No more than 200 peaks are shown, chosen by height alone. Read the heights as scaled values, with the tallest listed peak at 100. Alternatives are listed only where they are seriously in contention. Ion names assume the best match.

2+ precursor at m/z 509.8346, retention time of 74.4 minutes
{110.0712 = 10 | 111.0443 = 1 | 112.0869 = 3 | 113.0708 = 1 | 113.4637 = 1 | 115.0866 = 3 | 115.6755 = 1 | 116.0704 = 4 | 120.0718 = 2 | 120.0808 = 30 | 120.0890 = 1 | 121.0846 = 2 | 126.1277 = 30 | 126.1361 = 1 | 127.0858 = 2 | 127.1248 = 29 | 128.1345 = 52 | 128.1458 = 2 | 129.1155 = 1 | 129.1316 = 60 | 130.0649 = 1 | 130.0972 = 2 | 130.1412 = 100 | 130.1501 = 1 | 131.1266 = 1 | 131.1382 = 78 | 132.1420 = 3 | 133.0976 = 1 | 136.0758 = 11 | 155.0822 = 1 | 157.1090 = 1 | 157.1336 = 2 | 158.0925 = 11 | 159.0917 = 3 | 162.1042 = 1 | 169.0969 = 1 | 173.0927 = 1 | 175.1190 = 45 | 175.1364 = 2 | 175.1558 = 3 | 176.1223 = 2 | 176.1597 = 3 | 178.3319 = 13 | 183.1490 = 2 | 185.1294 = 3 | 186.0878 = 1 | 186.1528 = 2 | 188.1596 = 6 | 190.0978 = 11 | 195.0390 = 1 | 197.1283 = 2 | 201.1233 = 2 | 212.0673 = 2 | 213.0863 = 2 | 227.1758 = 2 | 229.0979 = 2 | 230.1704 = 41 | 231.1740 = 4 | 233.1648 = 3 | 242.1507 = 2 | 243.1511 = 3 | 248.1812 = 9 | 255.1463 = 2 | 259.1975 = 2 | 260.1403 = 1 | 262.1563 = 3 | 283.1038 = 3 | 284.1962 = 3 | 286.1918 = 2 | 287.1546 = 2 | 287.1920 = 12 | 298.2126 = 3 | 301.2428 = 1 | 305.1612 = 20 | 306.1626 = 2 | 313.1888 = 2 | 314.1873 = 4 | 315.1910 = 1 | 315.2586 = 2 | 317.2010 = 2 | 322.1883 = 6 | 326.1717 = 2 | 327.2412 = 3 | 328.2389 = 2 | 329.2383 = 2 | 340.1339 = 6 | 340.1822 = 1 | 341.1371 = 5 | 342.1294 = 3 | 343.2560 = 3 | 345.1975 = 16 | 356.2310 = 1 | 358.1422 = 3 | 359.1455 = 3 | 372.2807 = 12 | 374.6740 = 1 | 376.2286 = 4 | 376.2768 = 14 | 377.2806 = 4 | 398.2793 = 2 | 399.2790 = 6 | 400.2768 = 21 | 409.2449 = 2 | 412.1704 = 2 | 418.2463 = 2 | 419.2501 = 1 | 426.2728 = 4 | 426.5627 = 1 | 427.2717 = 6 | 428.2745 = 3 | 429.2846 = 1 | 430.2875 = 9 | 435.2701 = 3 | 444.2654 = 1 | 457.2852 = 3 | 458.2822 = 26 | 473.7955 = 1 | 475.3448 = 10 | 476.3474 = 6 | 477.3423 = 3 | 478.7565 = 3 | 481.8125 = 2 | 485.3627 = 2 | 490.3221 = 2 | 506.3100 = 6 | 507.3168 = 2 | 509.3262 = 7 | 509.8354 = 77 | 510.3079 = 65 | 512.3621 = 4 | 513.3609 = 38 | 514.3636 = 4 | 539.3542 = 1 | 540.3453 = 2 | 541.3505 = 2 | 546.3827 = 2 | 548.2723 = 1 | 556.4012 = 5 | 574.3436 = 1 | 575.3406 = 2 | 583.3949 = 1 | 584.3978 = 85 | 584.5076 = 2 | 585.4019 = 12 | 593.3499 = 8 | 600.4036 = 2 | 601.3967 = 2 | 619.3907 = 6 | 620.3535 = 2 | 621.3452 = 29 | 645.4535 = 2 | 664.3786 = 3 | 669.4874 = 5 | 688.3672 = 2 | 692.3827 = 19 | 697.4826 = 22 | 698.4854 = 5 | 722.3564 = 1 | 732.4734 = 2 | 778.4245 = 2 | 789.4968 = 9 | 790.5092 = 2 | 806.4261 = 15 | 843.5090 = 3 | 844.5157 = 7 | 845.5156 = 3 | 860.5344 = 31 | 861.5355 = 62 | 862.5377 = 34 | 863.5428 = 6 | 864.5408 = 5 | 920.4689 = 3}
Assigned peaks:
130.1412  reporter
584.3978  b4
131.1382  reporter
509.8354  prec++
129.1316  reporter
128.1345  reporter
175.1190  y1
230.1704  cleaved tag
513.3609  b3
126.1277  reporter
120.0808  imm(F)
127.1248  reporter
697.4826  b5
400.2768  b2
305.1612  y2-NH3
585.4019  b4 13C
287.1920  b1
372.2807  a2
158.0925  y1-NH3
619.3907  y5
506.3100  y4
322.1883  y2
669.4874  a5
556.4012  a4
698.4854  b5 13C
231.1740  cleaved tag 13C
514.3636  b3 13C
298.2126  internal-ILA
435.2701  y3
112.0869  imm(R-NH3)
132.1420  reporter 13C
418.2463  y3-NH3
259.1975  a1
485.3627  a3
732.4734  y6
176.1223  y1 13C
507.3168  y4 13C
121.0846  imm(F) 13C
306.1626  y2-NH3 13C
419.2501  y3-NH3 13C
157.1090  y1-H2O
126.1361  reporter
ID: (tmt)-GILAIFR
Est. probability: 0.99
Modified residues: a TMT 6/10/11-plex tag on the N-terminus
Mass error: +0.8 ppm
Bond coverage: 6 of 6
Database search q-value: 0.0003
Organism: Homo sapiens
Measured neutral mass: 1017.655 Da
Order not shown by the fragments: none

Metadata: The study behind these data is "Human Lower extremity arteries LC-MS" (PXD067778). Sample origin: Homo sapiens. The study screens proteins in lower extremity arteries from patients with type 2 diabetes and from non-diabetic controls to find therapeutic targets for diabetic vascular complications. Three diabetic and three control artery samples, obtained at amputation, were labelled with a 6-plex TMT and measured together in repeated injections. The sample: material: lower extremity artery. The proteins were cleaved with trypsin. Fragmentation: HCD; instrument: TripleTOF 5600.